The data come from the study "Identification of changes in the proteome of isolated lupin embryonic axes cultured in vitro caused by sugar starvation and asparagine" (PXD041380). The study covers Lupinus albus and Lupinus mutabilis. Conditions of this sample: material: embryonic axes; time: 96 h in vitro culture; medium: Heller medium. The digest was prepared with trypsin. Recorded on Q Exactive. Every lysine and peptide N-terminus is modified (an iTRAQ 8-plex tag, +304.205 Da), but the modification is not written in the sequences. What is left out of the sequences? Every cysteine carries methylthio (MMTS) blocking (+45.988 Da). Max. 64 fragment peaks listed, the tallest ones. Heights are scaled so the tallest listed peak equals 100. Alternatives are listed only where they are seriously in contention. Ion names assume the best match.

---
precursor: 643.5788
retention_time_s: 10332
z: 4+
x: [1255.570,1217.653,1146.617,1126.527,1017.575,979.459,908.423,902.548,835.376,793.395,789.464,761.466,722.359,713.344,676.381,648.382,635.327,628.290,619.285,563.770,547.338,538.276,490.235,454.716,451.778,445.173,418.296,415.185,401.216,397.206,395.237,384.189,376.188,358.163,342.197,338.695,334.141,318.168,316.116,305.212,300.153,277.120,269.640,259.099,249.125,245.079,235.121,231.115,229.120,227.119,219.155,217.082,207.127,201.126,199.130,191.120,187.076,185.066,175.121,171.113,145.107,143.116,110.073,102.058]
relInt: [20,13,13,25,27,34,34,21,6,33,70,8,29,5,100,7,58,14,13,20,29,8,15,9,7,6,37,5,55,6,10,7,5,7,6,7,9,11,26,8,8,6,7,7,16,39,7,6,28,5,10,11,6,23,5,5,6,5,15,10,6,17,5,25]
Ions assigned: y(1) +R (175.12); y(3) +PE (401.22); y(4) +H (538.28); y(4)++ (269.64); y(5) +P (635.33); y(5)++ (318.17); y(6) +S (722.36); y(7) +A (793.40); y(7)++ (397.21); y(8) +D (908.42); y(8)++ (454.72); y(9) +A (979.46); y(9)++ (490.24); y(10) +F (1126.53); y(10)++ (563.77); y(11) +E (1255.57); y(11)++ (628.29); y(13)++ +AV (713.34); y(15)++ +DE (835.38); b(1) +I (418.30); b(2) +E (547.34); b(3) +E (676.38); b(4) +L (789.46); b(5) +L (902.55); b(6) +D (1017.58); b(7) +E (1146.62); b(8) +A (1217.65); y(3)-NH3 (384.19); y(11)-H2O++ (619.29); a(3) (648.38); a(4) (761.47); internal AV (171.11); internal DE-CO (217.08); internal LD (229.12); internal PH (235.12); internal DE (245.08); internal EF-CO (249.13); internal EF (277.12); internal EAV (300.15); internal DEA (316.12); internal FAD (334.14); internal LDE (358.16); internal VEF (376.19); internal DEAV (415.19); immonium H (110.07); cleaved tag (305.21)
Best match: IEELLDEAVEFADASPHPER
Estimated confidence: 99%
Elemental formula: C106[13C]7H175N28[15N]O39
Precursor mass error: +2.1 ppm
Cleavages seen: 18 of 19
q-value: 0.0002
Observed mass: 2570.286 Da
Order taken from the database: P18-E19